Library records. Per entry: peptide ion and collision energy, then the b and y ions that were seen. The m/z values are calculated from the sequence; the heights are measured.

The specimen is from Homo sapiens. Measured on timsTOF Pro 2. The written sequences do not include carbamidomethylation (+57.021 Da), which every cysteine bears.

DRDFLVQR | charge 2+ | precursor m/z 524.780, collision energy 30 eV
387.162 100 b3
402.246 48 y3
515.330 68 y4
534.231 59 b4
647.315 75 b5
662.398 16 y5
746.383 44 b6
777.425 33 y6
874.442 38 b7

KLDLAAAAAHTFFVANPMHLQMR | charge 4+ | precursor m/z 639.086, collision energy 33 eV
342.684 71 y5 2+
357.213 24 b3
413.245 37 b9 2+
434.218 26 y3
456.731 40 y7 2+
470.297 32 b4
481.775 26 b10 2+
541.334 46 b5
547.302 100 y4
605.833 39 b12 2+
612.372 28 b6
672.339 56 y11 2+
679.367 40 b13 2+
683.409 10 b7
684.361 64 y5
745.873 13 y12 2+
754.446 44 b8
815.401 62 y6
825.483 33 b9
864.927 22 y14 2+
912.454 40 y7
935.488 39 b18 2+
935.964 47 y16 2+
1026.497 21 y8
1097.534 85 y9
1490.740 21 y12
1591.787 22 y13

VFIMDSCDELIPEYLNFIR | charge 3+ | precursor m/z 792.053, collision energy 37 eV
247.144 10 b2
331.703 13 y5 2+
360.228 15 b3
435.271 11 y3
491.269 16 b4
526.282 45 y8 2+
549.314 40 y4
582.824 17 y9 2+
606.296 24 b5
662.398 30 y5
693.328 2 b6
825.462 49 y6
954.504 20 y7
968.385 6 b8
1051.557 100 y8
1097.428 28 b9
1164.641 13 y9
1210.512 26 b10
1277.725 14 y10
1323.596 14 b11

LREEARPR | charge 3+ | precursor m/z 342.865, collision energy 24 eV
272.172 75 y2
300.161 90 b5 2+
378.212 64 b6 2+
379.201 100 y6 2+
399.235 47 b3
528.278 61 b4
628.353 22 y5

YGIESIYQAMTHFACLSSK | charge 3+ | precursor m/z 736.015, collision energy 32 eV
221.092 67 b2
234.145 27 y2
334.176 28 b3
463.219 84 b4
475.232 61 y8 2+
550.251 13 b5
594.292 48 y5
626.794 56 y11 2+
665.329 44 y6
690.824 45 y12 2+
772.355 40 y13 2+
812.397 65 y7
828.897 49 y14 2+
872.413 27 y15 2+
936.935 58 y16 2+
949.456 43 y8
993.477 100 y17 2+
1021.987 75 y18 2+
1050.504 53 y9
1181.544 58 y10
1252.581 11 y11
1380.640 37 y12

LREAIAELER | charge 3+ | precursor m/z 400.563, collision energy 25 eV
270.192 71 b2
399.235 16 b3
401.227 15 y7 2+
417.246 37 y3
470.272 85 b4
546.288 100 y4
583.356 35 b5
617.325 19 y5
654.393 18 b6
783.436 87 b7

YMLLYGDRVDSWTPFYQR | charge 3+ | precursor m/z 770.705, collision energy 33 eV
295.111 100 b2
303.178 15 y2
355.685 40 y5 2+
406.208 14 y6 2+
408.195 47 b3
466.241 6 y3
521.279 18 b4
613.309 15 y4
613.797 7 b10 2+
657.313 8 b11 2+
684.343 15 b5
710.362 51 y5
727.862 12 y11 2+
741.364 3 b6
750.353 17 b12 2+
785.376 7 y12 2+
800.877 7 b13 2+
811.410 10 y6
813.887 23 y13 2+
856.391 19 b7
895.418 24 y14 2+
951.960 40 y15 2+
997.489 17 y7
1008.502 51 y16 2+
1012.492 4 b8
1074.023 15 y17 2+
1084.521 15 y8
1111.560 18 b9
1199.548 10 y9
1226.587 10 b10
1298.616 13 y10
1313.620 3 b11
1600.746 12 b13